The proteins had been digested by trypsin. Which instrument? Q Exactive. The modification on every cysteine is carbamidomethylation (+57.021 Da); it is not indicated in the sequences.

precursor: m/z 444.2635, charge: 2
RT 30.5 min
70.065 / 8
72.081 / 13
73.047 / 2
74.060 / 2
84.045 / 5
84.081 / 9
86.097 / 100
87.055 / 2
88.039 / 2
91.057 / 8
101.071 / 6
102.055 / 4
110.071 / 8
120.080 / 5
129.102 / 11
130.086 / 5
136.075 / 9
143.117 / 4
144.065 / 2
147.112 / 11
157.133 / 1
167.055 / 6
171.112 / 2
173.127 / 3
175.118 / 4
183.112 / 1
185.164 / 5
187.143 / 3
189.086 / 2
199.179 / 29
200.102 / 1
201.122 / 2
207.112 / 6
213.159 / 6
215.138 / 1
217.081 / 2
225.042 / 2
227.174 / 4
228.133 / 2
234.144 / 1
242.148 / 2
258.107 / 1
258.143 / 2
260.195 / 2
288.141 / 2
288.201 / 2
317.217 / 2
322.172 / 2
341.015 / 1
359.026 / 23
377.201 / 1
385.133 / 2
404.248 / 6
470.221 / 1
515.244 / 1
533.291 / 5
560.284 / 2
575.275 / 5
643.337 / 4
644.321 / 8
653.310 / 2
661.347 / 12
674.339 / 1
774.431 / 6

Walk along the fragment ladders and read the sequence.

The precursor appears at m/z 444.2635 with charge 2+; its neutral mass is 886.512 Da.

In the y series, reading runs from the C-terminus and begins at water plus a proton (19.018):
y1 147.112: +128.094 = K
y2 260.195: +113.083 = L/I
y3 317.217: +57.022 = G
y4 404.248: +87.031 = S
y5 533.291: +129.043 = E
y6 661.347: +128.056 = Q
y7 774.431: +113.084 = L/I
Last y ion to whole peptide (MH+): 113.09 = L/I

The match is the peptide LLQESGIK. Its calculated mass is 886.512 Da. Note that the steps do not separate L from I.

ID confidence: 99%
Peaks accounted for:
- 84.045: immonium E-H2O
- 84.081: immonium K-NH3
- 86.097: immonium L/I
- 101.071: immonium Q
- 102.055: immonium E
- 129.102: y1-H2O
- 130.086: y1-NH3
- 143.117: GI-CO internal
- 147.112: y1
- 171.112: GI internal
- 189.086: ES-CO internal
- 199.179: a2
- 217.081: ES internal
- 227.174: b2
- 242.148: LQ internal
- 258.107: QE internal
- 258.143: y5-H2O 2+
- 260.195: y2
- 317.217: y3
- 322.172: y6-H2O 2+
- 404.248: y4
- 533.291: y5
- 643.337: y6-H2O
- 644.321: y6-NH3
- 661.347: y6
- 774.431: y7